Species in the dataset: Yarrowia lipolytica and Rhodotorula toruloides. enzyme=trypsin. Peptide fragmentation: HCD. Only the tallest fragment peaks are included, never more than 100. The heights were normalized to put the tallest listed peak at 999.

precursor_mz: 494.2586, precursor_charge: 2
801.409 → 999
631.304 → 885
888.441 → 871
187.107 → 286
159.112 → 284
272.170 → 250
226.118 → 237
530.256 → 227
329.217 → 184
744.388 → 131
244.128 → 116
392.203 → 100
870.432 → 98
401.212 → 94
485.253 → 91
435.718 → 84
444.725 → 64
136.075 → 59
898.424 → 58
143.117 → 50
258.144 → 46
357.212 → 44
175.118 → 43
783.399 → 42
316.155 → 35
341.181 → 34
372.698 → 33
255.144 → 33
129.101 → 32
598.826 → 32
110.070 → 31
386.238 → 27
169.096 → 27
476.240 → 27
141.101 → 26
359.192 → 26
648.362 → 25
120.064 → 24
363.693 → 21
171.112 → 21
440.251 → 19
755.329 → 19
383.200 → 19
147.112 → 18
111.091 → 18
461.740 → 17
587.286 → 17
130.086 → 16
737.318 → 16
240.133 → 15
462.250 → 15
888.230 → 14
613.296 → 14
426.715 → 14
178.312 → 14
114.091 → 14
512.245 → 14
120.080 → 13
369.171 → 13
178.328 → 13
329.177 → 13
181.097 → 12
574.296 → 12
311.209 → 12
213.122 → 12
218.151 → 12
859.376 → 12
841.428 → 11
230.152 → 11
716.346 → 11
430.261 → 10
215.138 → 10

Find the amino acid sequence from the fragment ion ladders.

Precursor m/z 494.2586 at 2+ works out to 986.503 Da neutral mass.

We read the y series from the C-terminus, starting from water plus a proton (19.018):
y1 175.118: +156.100 = R
y2 272.170: +97.052 = P
y3 401.212: +129.042 = E
y4 530.256: +129.044 = E
y5 631.304: +101.048 = T
y6 744.388: +113.084 = L/I
y7 801.409: +57.021 = G
y8 888.441: +87.032 = S
Last y -> MH+ (whole peptide): 99.07 = V

Stepping through the b ions from the N-terminus, beginning from a proton (1.007):
b2 187.107: +186.100 = a gap that fits S + V (order open)
b3 244.128: +57.021 = G
b4 357.212: +113.084 = L/I
b ion 716.346: +359.134 = residues not identified by this step
From the final b ion to the whole peptide (MH+ minus water): 253.15 = a gap that fits P + R (order open)

Matched to VSGLTEEPR, 986.503 Da calc. Note that the steps do not separate L from I.

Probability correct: 99%
Identified fragments: internal-GL-CO 143.117, a2 159.112, b2-H2O 169.096, internal-GL 171.112, y1 175.118, b2 187.107, internal-LT 215.138, b3-H2O 226.118, internal-SGL-H2O 240.133, b3 244.128, y2-NH3 255.144, internal-SGL 258.144, y2 272.170, y5^2 316.155, a4 329.217, b4 357.212, internal-SGLT 359.192, y6-H2O^2 363.693, y6^2 372.698, y3-H2O 383.200, y7-H2O^2 392.203, y3 401.212, y8-H2O^2 435.718, b5-H2O 440.251, y8^2 444.725, precursor-H2O^2 485.253, y4-H2O 512.245, y4 530.256, y5-H2O 613.296, y5 631.304, b7 716.346, y6 744.388, y7-H2O 783.399, y7 801.409, y8-H2O 870.432, y8 888.441